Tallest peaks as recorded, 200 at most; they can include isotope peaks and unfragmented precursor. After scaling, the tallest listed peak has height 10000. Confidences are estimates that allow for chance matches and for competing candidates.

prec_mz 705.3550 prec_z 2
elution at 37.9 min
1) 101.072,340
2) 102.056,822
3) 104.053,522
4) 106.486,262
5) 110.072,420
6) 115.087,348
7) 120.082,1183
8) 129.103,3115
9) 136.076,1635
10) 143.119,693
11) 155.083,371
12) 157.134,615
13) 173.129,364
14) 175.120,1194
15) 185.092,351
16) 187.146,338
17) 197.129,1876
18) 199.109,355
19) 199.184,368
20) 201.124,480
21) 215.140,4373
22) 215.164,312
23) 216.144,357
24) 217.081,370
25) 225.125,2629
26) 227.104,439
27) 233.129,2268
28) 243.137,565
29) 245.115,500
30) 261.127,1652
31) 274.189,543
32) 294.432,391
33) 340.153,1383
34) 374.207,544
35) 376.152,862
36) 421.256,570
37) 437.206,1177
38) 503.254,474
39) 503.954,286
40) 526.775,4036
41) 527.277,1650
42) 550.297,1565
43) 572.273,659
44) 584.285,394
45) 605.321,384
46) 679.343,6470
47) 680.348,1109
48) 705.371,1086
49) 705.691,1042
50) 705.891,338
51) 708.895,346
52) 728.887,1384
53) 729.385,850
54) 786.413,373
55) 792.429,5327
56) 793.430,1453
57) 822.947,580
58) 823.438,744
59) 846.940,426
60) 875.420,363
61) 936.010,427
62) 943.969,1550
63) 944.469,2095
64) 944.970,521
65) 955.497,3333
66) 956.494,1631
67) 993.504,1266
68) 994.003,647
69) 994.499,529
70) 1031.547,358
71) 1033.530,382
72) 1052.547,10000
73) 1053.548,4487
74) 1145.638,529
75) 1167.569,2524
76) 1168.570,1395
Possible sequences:
1) ELDPYIEEFVR: 0.99
Modified residues: none
Monoisotopic mass: 1408.6874 Da
Mass error: +5.7 ppm
Matched intensity: 65%
Bond coverage: 9 of 10
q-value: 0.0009
Protein match: Indolepyruvate oxidoreductase subunit IorA (SAMN02745219_02830, A0A1M6KAT7)
Location: 279-289
Observed mass: 1408.695 Da
Peptide ends: one end was not made by the enzyme
Peak assignments: 175.120: y1; 274.189: y2; 421.256: y3; 550.297: y4; 679.343: y5; 792.429: y6; 955.497: y7; 1052.547: y8; 526.775: y8++; 1167.569: y9; 584.285: y9++; 243.137: b2; 225.125: b2-H2O; 340.153: b3-H2O; 437.206: b4-H2O; 102.056: a1; 215.140: a2; 374.207: internal-PYI; 376.152: internal-DPY; 503.254: internal-PYIE; 120.082: immonium F; 136.076: immonium Y; 216.144: a2 13C; 527.277: y8++ 13C; 680.348: y5 13C; 793.430: y6 13C; 956.494: y7 13C; 1053.548: y8 13C; 1168.570: y9 13C

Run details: The sample is from Desulfofundulus sp. TPOSR. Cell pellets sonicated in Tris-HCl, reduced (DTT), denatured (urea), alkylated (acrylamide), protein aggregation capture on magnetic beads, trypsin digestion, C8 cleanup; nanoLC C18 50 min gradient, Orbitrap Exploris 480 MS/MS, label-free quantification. Experimental condition: strain: TPOSR (DSM 110707); genome: GCF_011393055.1; material: cells; treatment: methanol (20 mM) as electron donor; time: mid-exponential phase. Enzyme used for proteolysis: trypsin. Instrument: Orbitrap Exploris 480 (fragmentation by HCD).